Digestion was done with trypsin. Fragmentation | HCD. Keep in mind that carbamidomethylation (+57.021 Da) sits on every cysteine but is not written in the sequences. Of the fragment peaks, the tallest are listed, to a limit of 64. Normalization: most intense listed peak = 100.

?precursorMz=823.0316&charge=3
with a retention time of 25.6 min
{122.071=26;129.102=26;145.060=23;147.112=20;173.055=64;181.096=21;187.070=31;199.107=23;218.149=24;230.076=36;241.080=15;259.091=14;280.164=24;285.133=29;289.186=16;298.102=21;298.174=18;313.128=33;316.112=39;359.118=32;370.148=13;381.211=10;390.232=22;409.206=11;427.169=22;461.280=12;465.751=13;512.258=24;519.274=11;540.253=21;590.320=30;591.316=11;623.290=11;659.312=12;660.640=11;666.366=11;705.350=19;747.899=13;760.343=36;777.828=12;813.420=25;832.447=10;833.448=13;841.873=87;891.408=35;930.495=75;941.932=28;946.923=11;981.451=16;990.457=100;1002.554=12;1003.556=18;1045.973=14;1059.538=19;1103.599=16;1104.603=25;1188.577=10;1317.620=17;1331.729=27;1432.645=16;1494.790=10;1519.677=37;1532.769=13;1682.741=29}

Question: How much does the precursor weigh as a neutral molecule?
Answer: 2466.073 Da, where the mass equals 3 times (m/z − 1.00728).

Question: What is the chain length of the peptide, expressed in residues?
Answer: Its length is 21 residues.

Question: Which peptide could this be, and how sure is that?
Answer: [Carbamyl]-EGEEPTVYSDEEEPKDESARK
Conf.: firm, 99%

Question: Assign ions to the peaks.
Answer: {"129.102": "y1-18", "145.060": "a1", "147.112": "y1", "173.055": "b1", "181.096": "internal PT-18", "187.070": "internal GE", "199.107": "internal PT", "230.076": "b2", "241.080": "internal EE-18", "259.091": "internal EE", "280.164": "internal PTV-18", "298.102": "internal GEE-18", "298.174": "internal PTV", "316.112": "internal GEE", "359.118": "b3", "461.280": "y4", "465.751": "y8^2", "590.320": "y5", "659.312": "y11^2", "705.350": "y6", "760.343": "y13^2", "833.448": "y7", "841.873": "y14^2", "891.408": "y15^2", "930.495": "y8", "941.932": "y16^2", "981.451": "y17-18^2", "990.457": "y17^2", "1045.973": "y18-18^2", "1059.538": "y9", "1188.577": "y10", "1317.620": "y11", "1432.645": "y12", "1519.677": "y13", "1682.741": "y14"}

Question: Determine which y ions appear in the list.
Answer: y1, y4, y5, y6, y7, y8, y9, y10, y11, y12, y13, y14, y15, y16 and y17.

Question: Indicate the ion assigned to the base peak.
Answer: For m/z 990.457, the assignment is y17^2: the last 17 residues (PTVYSDEEEPKDESARK), charge 2+.

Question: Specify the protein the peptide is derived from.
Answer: Membrane-associated progesterone receptor component 1 (PGRMC1, O00264), residues 173 to 193.

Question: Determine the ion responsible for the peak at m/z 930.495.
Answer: m/z 930.495: y8, the last 8 residues (PKDESARK), charge 1+.